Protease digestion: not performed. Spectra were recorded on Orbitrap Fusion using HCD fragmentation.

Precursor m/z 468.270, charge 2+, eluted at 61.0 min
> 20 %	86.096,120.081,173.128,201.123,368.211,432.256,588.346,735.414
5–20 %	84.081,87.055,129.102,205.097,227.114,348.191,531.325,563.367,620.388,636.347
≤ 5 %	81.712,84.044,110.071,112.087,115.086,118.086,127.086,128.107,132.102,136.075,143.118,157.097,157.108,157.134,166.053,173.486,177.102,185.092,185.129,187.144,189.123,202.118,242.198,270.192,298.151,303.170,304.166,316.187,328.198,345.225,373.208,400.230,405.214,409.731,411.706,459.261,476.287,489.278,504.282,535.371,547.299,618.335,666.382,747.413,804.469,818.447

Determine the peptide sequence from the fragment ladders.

The uncharged mass of the precursor at m/z 468.270 (2+) is 934.525 Da.

We read the y series from the C-terminus, starting from water plus a proton (19.018):
y1 118.086: +99.068 = V
y2 189.123: +71.037 = A
y3 345.225: +156.102 = R
y4 432.256: +87.031 = S
y5 531.325: +99.069 = V
y6 588.346: +57.021 = G
y7 735.414: +147.068 = F
MH+ exceeds the last y ion by 200.12, corresponding to maybe L/I + S, or T + V; order not shown

b ions in order from the N-terminus, measured from a proton (1.007):
b2 201.123: +200.116 = maybe L/I + S, or T + V; order not shown
b3 348.191: +147.068 = F
b4 405.214: +57.023 = G
b5 504.282: +99.068 = V
b7 747.413: +243.131 = maybe D + K, or R + S; order not shown
b8 818.447: +71.034 = A
Remainder from the last b ion to MH+ minus water: 99.08 = V

Result: [200.116 Da]FGVSRAV, incomplete where a mass is shown.

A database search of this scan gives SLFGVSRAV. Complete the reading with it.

200.116 Da is SL, whose residues add up to 200.116.
Whole peptide: calculated 934.524 Da, measured 934.525.

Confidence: 0.99
Peak identities:
ion	m/z
immonium L/I	86.096
immonium R-NH3	112.087
y1	118.086
immonium F	120.081
internal-GV-CO	129.102
internal-GV	157.097
a2	173.128
internal-FG-CO	177.102
y2	189.123
b2	201.123
internal-FG	205.097
internal-FGV	304.166
y3-NH3	328.198
y3	345.225
b3	348.191
y7(2+)	368.211
internal-GVSR	400.230
b4	405.214
b8(2+)	409.731
y4	432.256
precursor-H2O(2+)	459.261
a5	476.287
b5	504.282
y5	531.325
y6	588.346
y7	735.414
b7	747.413
b8	818.447